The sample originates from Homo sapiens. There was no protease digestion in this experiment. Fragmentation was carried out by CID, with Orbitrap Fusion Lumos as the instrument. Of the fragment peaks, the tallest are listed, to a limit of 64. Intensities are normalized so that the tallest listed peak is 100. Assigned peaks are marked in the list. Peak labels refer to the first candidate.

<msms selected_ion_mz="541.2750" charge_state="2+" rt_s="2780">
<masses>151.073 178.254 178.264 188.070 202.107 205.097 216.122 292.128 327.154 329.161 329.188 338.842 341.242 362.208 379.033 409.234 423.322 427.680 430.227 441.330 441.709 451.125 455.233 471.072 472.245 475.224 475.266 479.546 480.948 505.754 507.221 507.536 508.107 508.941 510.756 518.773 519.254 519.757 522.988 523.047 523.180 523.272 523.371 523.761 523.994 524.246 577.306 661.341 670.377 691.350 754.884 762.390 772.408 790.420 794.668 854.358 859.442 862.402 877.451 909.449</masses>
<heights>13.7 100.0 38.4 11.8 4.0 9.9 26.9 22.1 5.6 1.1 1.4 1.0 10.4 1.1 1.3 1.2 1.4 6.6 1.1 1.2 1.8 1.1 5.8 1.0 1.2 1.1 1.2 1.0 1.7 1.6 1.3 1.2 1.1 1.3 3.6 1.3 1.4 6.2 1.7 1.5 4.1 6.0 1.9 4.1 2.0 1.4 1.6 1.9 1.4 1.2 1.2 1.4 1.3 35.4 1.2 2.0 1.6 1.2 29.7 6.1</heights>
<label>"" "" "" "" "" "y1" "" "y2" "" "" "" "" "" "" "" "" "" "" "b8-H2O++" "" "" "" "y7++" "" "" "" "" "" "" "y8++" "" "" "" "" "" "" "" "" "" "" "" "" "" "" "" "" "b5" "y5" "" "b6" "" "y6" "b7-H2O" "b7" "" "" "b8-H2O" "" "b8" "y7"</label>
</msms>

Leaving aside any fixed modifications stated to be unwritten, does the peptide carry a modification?
No reportable modification.

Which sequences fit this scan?
ATFTRNVSW (prob. 0.99)

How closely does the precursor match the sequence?
By calculation the m/z is 541.2749, which means an error of +0.2 ppm.

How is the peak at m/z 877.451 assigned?
m/z 877.451 is labelled b8, which refers to the first 8 residues (ATFTRNVS), charge 1+.

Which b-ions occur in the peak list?
b5, b6, b7 and b8.

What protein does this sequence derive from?
Zinc finger protein 555 (ZNF555, Q8NEP9), residues 72 to 80.